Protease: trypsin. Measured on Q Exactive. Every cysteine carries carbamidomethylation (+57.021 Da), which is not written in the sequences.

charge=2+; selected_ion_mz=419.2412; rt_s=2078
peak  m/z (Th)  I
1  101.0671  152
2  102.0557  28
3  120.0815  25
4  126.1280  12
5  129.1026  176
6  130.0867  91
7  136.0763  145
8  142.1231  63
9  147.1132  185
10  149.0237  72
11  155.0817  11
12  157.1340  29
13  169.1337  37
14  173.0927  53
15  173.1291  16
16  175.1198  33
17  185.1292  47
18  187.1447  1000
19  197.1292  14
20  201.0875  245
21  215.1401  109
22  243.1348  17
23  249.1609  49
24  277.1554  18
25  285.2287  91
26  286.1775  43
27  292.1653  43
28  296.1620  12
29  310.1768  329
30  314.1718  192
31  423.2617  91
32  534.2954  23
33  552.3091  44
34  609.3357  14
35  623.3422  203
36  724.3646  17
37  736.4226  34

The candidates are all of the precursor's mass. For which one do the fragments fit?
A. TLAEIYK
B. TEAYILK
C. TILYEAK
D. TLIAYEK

Candidate A. For the b and y ions, the match counts are 8 for A, 2 for B, 4 for C and 4 for D.

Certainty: 99%
Marked peaks:
mz,ion
102.06,immonium E
129.10,y1-H2O
130.09,y1-NH3
136.08,immonium Y
147.11,y1
157.13,LA-CO internal
173.09,AE-CO internal
185.13,LA internal
187.14,a2
197.13,b2-H2O
201.09,AE internal
215.14,b2
243.13,EI internal
249.16,IY-CO internal
277.16,IY internal
286.18,b3
292.17,y2-H2O
296.16,LAE-H2O internal
310.18,y2
314.17,LAE internal
423.26,y3
534.30,y4-H2O
552.31,y4
623.34,y5
736.42,y6